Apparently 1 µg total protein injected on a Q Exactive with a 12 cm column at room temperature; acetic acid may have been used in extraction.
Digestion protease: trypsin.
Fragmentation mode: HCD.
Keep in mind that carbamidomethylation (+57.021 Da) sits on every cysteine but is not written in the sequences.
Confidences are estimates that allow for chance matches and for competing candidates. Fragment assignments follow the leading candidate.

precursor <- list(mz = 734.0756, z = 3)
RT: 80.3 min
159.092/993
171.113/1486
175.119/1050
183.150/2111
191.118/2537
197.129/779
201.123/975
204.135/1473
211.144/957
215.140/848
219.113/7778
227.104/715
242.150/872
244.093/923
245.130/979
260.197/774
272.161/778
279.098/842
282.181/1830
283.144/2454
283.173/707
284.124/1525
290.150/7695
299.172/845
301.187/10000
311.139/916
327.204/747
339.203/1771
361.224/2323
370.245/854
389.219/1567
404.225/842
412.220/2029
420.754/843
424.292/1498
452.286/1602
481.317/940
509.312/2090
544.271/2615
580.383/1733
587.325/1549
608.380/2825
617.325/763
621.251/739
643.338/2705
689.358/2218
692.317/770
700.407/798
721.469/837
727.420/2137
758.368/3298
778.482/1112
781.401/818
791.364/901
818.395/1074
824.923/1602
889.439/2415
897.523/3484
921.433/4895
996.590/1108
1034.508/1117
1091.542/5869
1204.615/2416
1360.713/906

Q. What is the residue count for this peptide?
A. 22 amino acid residues.

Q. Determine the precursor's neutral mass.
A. M = (m/z − 1.00728) × 3 = 2199.205 Da.

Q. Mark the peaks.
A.
204.135: y_2 +GK
301.187: y_3 +P
544.271: y_5 +NE
643.338: y_6 +V
758.368: y_7 +D
921.433: y_8 +Y
1034.508: y_9 +I
1091.542: y_10 +G
1204.615: y_11 +I
1360.713: y_13 +GV
219.113: b_2 +FA
290.150: b_3 +A
389.219: b_4 +V
727.420: b_8
897.523: b_10 +LG
996.590: b_11 +V
412.220: y_4-H2O
191.118: a_2
361.224: a_4
171.113: internal AV
183.150: internal PL-CO
197.129: internal VP
211.144: internal PL
227.104: internal EP
242.150: internal AAV
244.093: internal NE
279.098: internal YD
282.181: internal PLA
284.124: internal EPG
299.172: internal AGLG
327.204: internal GLGV
339.203: internal AAVP
452.286: internal PLAGL
509.312: internal PLAGLG

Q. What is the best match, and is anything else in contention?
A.
* FAAVPLAGLGVIGIYDVNEPGK (very high)

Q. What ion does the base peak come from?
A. The ion observed at m/z 301.187 is y_3. It represents the last 3 residues (PGK), charge 1+.

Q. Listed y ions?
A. y2, y3, y5, y6, y7, y8, y9, y10, y11 and y13.

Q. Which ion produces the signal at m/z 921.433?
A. The annotation at m/z 921.433 is y_8, which stands for the last 8 residues (YDVNEPGK), charge 1+.

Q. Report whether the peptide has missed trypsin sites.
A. Zero.